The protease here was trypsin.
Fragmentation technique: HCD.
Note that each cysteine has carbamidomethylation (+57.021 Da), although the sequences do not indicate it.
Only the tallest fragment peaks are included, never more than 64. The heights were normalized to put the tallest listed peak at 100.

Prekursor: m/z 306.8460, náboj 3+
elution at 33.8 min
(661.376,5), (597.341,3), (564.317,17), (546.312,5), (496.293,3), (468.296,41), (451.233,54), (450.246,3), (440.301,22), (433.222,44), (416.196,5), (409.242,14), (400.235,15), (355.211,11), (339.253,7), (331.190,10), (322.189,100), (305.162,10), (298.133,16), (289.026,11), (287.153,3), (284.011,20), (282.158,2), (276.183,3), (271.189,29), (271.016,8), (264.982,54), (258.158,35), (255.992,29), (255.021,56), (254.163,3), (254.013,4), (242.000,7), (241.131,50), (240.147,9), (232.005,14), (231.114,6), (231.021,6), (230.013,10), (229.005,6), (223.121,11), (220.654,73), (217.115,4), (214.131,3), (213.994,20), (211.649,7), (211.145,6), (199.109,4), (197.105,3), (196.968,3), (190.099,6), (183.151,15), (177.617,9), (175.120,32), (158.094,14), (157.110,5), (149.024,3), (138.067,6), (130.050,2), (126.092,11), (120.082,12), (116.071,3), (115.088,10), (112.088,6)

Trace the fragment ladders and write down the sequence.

The 3+ precursor ion, m/z 306.8460, has neutral mass 917.516 Da.

y ions, from the C-terminus, starting at water plus a proton (19.018):
y1 175.120: +156.102 = R
y2 322.189: +147.069 = F
y3 451.233: +129.044 = perhaps E
y4 564.317: +113.084 = L/I
y5 661.376: +97.059 = P
Intact peptide (MH+) less the final y ion: 257.15 = tentatively E + K, or R + T, order unknown

b ladder, read from the N-terminal end, beginning with a proton (1.007):
b2 258.158: +257.151 = tentatively E + K, or R + T, order unknown
b3 355.211: +97.053 = P
b4 468.296: +113.085 = L/I
b5 597.341: +129.045 = perhaps E
The whole peptide (MH+ - H2O) lies 303.17 above the last b ion, matching tentatively F + R, order unknown

These singly charged ions give only part of the sequence: <gap 257.151>PL<gap 129.045>FR. Mass does not tell L from I, so L stands for either.

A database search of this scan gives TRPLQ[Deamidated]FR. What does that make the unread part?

The gap of 257.151 is TR, calculated 257.149.
The gap of 129.045 is Q[Deamidated], calculated 129.043.
Calculated mass 917.508 Da; observed 917.516 Da.

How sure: near certain, 99%
Marked peaks:
- 112.09: immonium R-NH3
- 120.08: immonium F
- 157.11: y1-H2O+
- 158.09: y1-NH3+
- 175.12: y1+
- 183.15: int. PL-CO
- 211.15: int. PL
- 240.15: b2-H2O+
- 241.13: b2-NH3+
- 254.16: int. RP
- 258.16: b2+
- 305.16: y2-NH3+
- 322.19: y2+
- 331.19: y5++
- 355.21: b3+
- 409.24: y6++
- 433.22: y3-H2O+
- 440.30: a4+
- 451.23: y3+
- 468.30: b4+
- 496.29: int. RPLQ[Deamidated]
- 546.31: y4-H2O+
- 564.32: y4+
- 597.34: b5+
- 661.38: y5+